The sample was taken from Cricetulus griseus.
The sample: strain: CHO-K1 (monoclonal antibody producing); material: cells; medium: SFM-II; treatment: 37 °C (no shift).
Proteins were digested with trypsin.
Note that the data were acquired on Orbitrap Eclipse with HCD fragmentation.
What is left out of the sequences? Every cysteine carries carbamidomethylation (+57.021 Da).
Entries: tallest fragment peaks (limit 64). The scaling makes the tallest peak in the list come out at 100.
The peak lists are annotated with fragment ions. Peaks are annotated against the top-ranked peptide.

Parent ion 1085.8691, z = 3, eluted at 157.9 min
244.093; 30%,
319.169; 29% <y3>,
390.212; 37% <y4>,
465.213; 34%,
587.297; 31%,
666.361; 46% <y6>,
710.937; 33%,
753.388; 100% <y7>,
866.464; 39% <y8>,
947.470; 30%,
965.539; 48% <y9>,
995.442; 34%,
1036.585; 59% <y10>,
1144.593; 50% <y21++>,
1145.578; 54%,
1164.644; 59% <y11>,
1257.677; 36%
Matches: {"MTQIM[Oxidation]FEAFNTPAM[Oxidation]YVAIQAVLSLYASGR": "tentative, 60%", "M[Oxidation]TQIMFEAFNTPAM[Oxidation]YVAIQAVLSLYASGR": "speculative, 20%", "M[Oxidation]TQIM[Oxidation]FEAFNTPAMYVAIQAVLSLYASGR": "speculative, 10%"}